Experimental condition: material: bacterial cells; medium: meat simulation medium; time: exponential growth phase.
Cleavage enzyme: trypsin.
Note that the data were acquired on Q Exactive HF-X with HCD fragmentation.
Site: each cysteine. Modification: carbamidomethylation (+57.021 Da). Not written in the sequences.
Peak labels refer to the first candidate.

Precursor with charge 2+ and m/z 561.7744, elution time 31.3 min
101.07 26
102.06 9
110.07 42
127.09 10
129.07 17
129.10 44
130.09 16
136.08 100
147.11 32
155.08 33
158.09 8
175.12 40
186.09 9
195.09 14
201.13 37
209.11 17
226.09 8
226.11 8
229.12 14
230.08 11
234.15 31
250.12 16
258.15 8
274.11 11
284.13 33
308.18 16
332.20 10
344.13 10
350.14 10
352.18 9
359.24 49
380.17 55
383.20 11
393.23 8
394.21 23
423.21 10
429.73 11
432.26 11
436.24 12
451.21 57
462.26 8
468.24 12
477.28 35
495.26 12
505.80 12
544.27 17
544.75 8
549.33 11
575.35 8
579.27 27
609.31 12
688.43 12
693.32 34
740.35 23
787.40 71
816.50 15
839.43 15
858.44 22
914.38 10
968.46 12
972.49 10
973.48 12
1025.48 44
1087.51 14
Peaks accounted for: 136.08 (imm. Y), 1025.48 (y9), 129.10 (y1-H2O), 155.08 (b2), 284.13 (b3), 147.11 (y1), 101.07 (imm. Q), 740.35 (y6), 130.09 (y1-NH3), 839.43 (y7), 609.31 (y5), 495.26 (y4), 968.46 (y8), 383.20 (b4), 332.20 (y3), 127.09 (a2), 102.06 (imm. E), 258.15 (y2-NH3)
Likeliest peptide: PGEVMNYGQK
Match confidence: 0.99
Mods: none
Monoisotopic mass: 1121.5175 Da
Cleavages seen: 8 of 9
Termini: one end was not made by the enzyme
Order not shown by the fragments: G8-Q9